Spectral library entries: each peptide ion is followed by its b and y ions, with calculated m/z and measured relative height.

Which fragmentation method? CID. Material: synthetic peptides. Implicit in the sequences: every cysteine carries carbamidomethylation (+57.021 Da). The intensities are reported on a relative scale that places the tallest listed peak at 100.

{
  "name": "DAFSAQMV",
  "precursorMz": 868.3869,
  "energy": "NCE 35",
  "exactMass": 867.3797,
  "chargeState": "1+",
  "peak_mz": [249.127, 334.140, 377.185, 421.172, 448.222, 492.209, 535.254, 620.267, 682.323, 751.308, 753.360],
  "rel_int": [1, 2, 7, 2, 1, 6, 4, 26, 8, 100, 1],
  "label": ["y2", "b3", "y3", "b4", "y4", "b5", "y5", "b6", "y6", "b7", "y7"]
}

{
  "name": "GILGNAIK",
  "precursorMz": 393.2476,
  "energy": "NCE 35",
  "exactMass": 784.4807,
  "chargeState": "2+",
  "peak_mz": [147.113, 171.113, 260.197, 284.197, 308.195, 331.234, 341.218, 364.737, 445.277, 455.261, 502.298, 526.298, 615.382, 639.382],
  "rel_int": [3, 25, 1, 16, 13, 1, 1, 1, 2, 1, 34, 1, 100, 2],
  "label": ["y1", "b2", "y2", "b3", "y6++", "y3", "b4", "y7++", "y4", "b5", "y5", "b6", "y6", "b7"]
}

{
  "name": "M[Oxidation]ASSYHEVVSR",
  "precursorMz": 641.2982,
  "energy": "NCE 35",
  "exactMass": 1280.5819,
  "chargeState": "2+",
  "peak_mz": [219.080, 262.151, 295.169, 306.112, 361.219, 363.698, 393.144, 411.658, 445.230, 460.288, 461.192, 488.746, 532.262, 554.242, 556.207, 567.781, 589.330, 693.266, 726.389, 822.309, 889.453, 921.377, 976.485, 1020.445, 1063.517, 1107.478, 1134.554],
  "rel_int": [21, 27, 1, 9, 37, 18, 5, 1, 2, 58, 3, 12, 96, 2, 5, 12, 55, 20, 100, 21, 57, 29, 63, 28, 58, 6, 8],
  "label": ["b2", "y2", "y5++", "b3", "y3", "y6++", "b4", "b7++", "y7++", "y4", "b8++", "y8++", "y9++", "b10++", "b5", "y10++", "y5", "b6", "y6", "b7", "y7", "b8", "y8", "b9", "y9", "b10", "y10"]
}

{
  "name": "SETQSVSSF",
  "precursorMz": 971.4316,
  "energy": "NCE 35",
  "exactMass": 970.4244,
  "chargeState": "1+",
  "peak_mz": [318.130, 340.150, 439.219, 446.188, 526.251, 533.220, 632.289, 654.309, 719.321, 755.357, 806.353],
  "rel_int": [9, 6, 5, 8, 14, 21, 100, 19, 41, 34, 49],
  "label": ["b3", "y3", "y4", "b4", "y5", "b5", "b6", "y6", "b7", "y7", "b8"]
}

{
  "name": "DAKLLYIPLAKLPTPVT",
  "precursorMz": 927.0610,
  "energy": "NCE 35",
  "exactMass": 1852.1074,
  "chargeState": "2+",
  "peak_mz": [315.166, 316.187, 413.755, 417.234, 428.250, 457.771, 470.297, 514.287, 514.313, 518.824, 541.334, 549.832, 575.366, 613.879, 627.371, 656.897, 670.421, 704.398, 713.439, 718.947, 755.466, 769.471, 769.981, 817.482, 817.998, 826.503, 869.547, 914.535, 939.587, 1027.619, 1036.640, 1098.656, 1149.724, 1226.751, 1312.787, 1339.835, 1425.872, 1436.888, 1537.935, 1538.956, 1734.056],
  "rel_int": [1, 5, 1, 1, 7, 1, 1, 7, 7, 3, 11, 1, 1, 1, 5, 1, 1, 22, 1, 1, 9, 2, 1, 72, 72, 5, 5, 1, 2, 4, 100, 8, 28, 5, 23, 16, 10, 1, 13, 12, 1],
  "label": ["b3", "y3", "y8++", "y4", "b4", "b8++", "y9++", "y5", "b9++", "y10++", "b5", "b10++", "y11++", "b11++", "y6", "y12++", "b12++", "b6", "y13++", "b13++", "y7", "b14++", "y14++", "b7", "b15++", "y8", "y16++", "b8", "y9", "b9", "y10", "b10", "y11", "b11", "y12", "b12", "y13", "b13", "b14", "y14", "b16"]
}

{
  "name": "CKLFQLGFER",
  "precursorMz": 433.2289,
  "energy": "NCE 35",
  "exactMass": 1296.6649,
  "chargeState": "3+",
  "peak_mz": [145.070, 152.584, 175.119, 201.612, 226.119, 254.629, 275.146, 289.133, 304.162, 311.171, 339.176, 375.201, 402.217, 424.228, 448.735, 451.230, 497.763, 508.251, 549.285, 562.284, 569.324, 621.336, 677.344, 749.394, 790.428, 847.449, 896.462, 994.518],
  "rel_int": [1, 1, 2, 1, 3, 5, 1, 1, 8, 16, 38, 3, 3, 15, 1, 23, 3, 100, 4, 1, 1, 41, 20, 1, 3, 1, 1, 1],
  "label": ["b2++", "y2++", "y1", "b3++", "y3++", "y4++", "b4++", "b2", "y2", "y5++", "b5++", "y6++", "b3", "b7++", "y7++", "y3", "b8++", "y4", "b4", "b9++", "y9++", "y5", "b5", "y6", "b6", "b7", "y7", "b8"]
}

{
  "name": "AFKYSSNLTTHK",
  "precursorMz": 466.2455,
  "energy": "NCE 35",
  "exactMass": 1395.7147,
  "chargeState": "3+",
  "peak_mz": [147.113, 174.108, 193.113, 219.113, 243.637, 255.639, 284.172, 299.155, 300.179, 342.671, 347.208, 357.201, 385.219, 399.693, 400.717, 444.233, 456.235, 486.267, 506.759, 510.271, 525.764, 557.282, 589.812, 597.303, 599.351, 625.812, 663.346, 684.335, 713.394, 798.378, 800.426, 887.458, 911.462, 1012.510, 1050.521, 1113.557],
  "rel_int": [2, 1, 1, 9, 5, 1, 3, 1, 8, 1, 2, 5, 16, 6, 4, 7, 7, 59, 3, 6, 22, 1, 100, 3, 17, 10, 18, 6, 3, 18, 3, 1, 3, 1, 2, 1],
  "label": ["y1", "b3++", "y3++", "b2", "y4++", "b4++", "y2", "b5++", "y5++", "b6++", "b3", "y6++", "y3", "b7++", "y7++", "y8++", "b8++", "y4", "b9++", "b4", "y9++", "b10++", "y10++", "b5", "y5", "b11++", "y11++", "b6", "y6", "b7", "y7", "y8", "b8", "b9", "y9", "b10"]
}

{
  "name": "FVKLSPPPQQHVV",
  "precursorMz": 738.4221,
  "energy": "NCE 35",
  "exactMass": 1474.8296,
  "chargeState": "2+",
  "peak_mz": [217.155, 247.144, 336.708, 354.195, 354.214, 375.239, 385.234, 451.248, 482.272, 488.323, 551.306, 575.355, 610.331, 615.354, 630.348, 664.888, 672.408, 679.883, 707.383, 769.461, 804.436, 866.513, 901.489, 988.521, 994.572, 1101.605, 1122.631, 1229.700, 1259.690, 1328.769],
  "rel_int": [2, 1, 2, 4, 4, 7, 3, 4, 3, 22, 2, 44, 11, 47, 13, 23, 93, 39, 28, 2, 15, 2, 100, 31, 2, 14, 4, 3, 1, 1],
  "label": ["y2", "b2", "b6++", "y6++", "y3", "b3", "b7++", "y8++", "y4", "b4", "y10++", "b5", "y5", "y11++", "b11++", "y12++", "b6", "b12++", "y6", "b7", "y7", "b8", "y8", "y9", "b9", "y10", "b10", "y11", "b11", "y12"]
}

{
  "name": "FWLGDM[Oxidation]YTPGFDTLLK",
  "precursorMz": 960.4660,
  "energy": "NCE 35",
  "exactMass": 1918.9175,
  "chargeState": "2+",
  "peak_mz": [334.155, 373.281, 447.239, 474.329, 504.261, 589.356, 619.287, 651.326, 708.839, 736.424, 737.350, 766.323, 793.892, 886.932, 890.498, 929.386, 991.546, 1030.434, 1127.487, 1154.609, 1184.508, 1301.645, 1331.577, 1416.672, 1446.604, 1473.693, 1547.651, 1586.777, 1660.735, 1772.856, 1773.819],
  "rel_int": [9, 1, 4, 3, 2, 5, 5, 1, 1, 2, 1, 5, 61, 6, 100, 18, 26, 25, 1, 13, 1, 10, 3, 5, 1, 21, 1, 8, 1, 1, 2],
  "label": ["b2", "y3", "b3", "y4", "b4", "y5", "b5", "y11++", "y12++", "y6", "y13++", "b6", "y14++", "y15++", "y8", "b7", "y9", "b8", "b9", "y10", "b10", "y11", "b11", "y12", "b12", "y13", "b13", "y14", "b14", "y15", "b15"]
}

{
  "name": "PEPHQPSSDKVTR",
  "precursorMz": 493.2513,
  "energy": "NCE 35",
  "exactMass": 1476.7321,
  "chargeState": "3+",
  "peak_mz": [175.119, 188.121, 227.103, 252.169, 276.167, 295.140, 324.155, 343.666, 353.198, 375.235, 387.182, 396.714, 445.241, 461.214, 503.330, 509.270, 577.799, 589.273, 618.357, 626.326, 652.318, 686.326, 690.847, 705.389, 773.358, 792.421, 889.474, 1017.532, 1202.580],
  "rel_int": [1, 1, 15, 1, 1, 3, 1, 1, 1, 2, 1, 1, 10, 11, 1, 2, 4, 3, 3, 100, 1, 1, 2, 2, 1, 1, 6, 2, 1],
  "label": ["y1", "y3++", "b2", "y4++", "y2", "b5++", "b3", "b6++", "y6++", "y3", "b7++", "y7++", "y8++", "b4", "y4", "y9++", "y10++", "b5", "y5", "y11++", "b12++", "b6", "y12++", "y6", "b7", "y7", "y8", "y9", "b11"]
}

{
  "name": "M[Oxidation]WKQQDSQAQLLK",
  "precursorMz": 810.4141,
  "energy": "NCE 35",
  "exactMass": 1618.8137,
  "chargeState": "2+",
  "peak_mz": [260.197, 334.122, 373.281, 394.237, 417.184, 460.700, 462.217, 501.340, 560.248, 572.377, 590.276, 624.277, 643.857, 680.819, 700.435, 718.334, 736.896, 737.361, 787.467, 833.361, 902.494, 920.393, 1030.553, 1048.452, 1119.489, 1158.611, 1247.547, 1286.706, 1360.631, 1472.786, 1473.715],
  "rel_int": [7, 17, 11, 1, 2, 3, 12, 11, 8, 18, 16, 19, 74, 30, 10, 11, 27, 27, 100, 54, 37, 7, 45, 6, 7, 84, 11, 19, 16, 4, 10],
  "label": ["y2", "b2", "y3", "y7++", "b6++", "b7++", "b3", "y4", "b9++", "y5", "b4", "b10++", "y11++", "b11++", "y6", "b5", "y12++", "b12++", "y7", "b6", "y8", "b7", "y9", "b8", "b9", "y10", "b10", "y11", "b11", "y12", "b12"]
}

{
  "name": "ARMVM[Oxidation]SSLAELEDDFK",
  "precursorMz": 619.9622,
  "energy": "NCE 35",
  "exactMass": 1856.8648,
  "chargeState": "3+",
  "peak_mz": [180.097, 205.108, 228.146, 294.181, 303.149, 327.142, 359.186, 383.685, 390.181, 409.208, 446.723, 448.206, 458.254, 482.241, 483.724, 524.235, 540.266, 546.762, 583.782, 603.305, 605.290, 627.298, 653.278, 667.826, 692.322, 725.339, 750.350, 766.362, 779.354, 782.853, 815.871, 856.387, 892.438, 895.404, 963.475, 966.441, 1079.526, 1092.518, 1166.558, 1205.602, 1253.590, 1334.644],
  "rel_int": [1, 2, 1, 9, 3, 3, 6, 3, 5, 8, 34, 8, 2, 47, 24, 41, 7, 63, 23, 100, 30, 7, 57, 41, 6, 19, 4, 42, 10, 21, 13, 45, 14, 33, 9, 30, 2, 9, 1, 1, 1, 1],
  "label": ["b3++", "y3++", "b2", "y2", "b5++", "y5++", "b3", "y6++", "b7++", "y3", "b8++", "y7++", "b4", "b9++", "y8++", "y4", "y9++", "b10++", "y10++", "b11++", "b5", "y11++", "y5", "b12++", "b6", "b13++", "y13++", "y6", "b7", "b14++", "y14++", "b15++", "b8", "y7", "b9", "y8", "y9", "b10", "y10", "b11", "y11", "b12"]
}

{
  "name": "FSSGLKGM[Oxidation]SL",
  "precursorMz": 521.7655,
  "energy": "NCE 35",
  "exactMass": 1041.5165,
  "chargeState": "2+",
  "peak_mz": [219.134, 235.108, 276.147, 322.140, 332.689, 339.184, 361.199, 366.169, 379.161, 404.715, 412.702, 423.191, 448.231, 456.218, 492.245, 551.286, 620.340, 664.370, 677.362, 721.391, 808.423, 824.397, 895.455, 911.429],
  "rel_int": [13, 28, 1, 2, 1, 1, 3, 3, 2, 23, 3, 6, 5, 28, 14, 24, 9, 10, 5, 23, 100, 31, 13, 10],
  "label": ["y2", "b2", "y5++", "b3", "y6++", "b7++", "y7++", "y3", "b4", "y8++", "b8++", "y4", "y9++", "b9++", "b5", "y5", "b6", "y6", "b7", "y7", "y8", "b8", "y9", "b9"]
}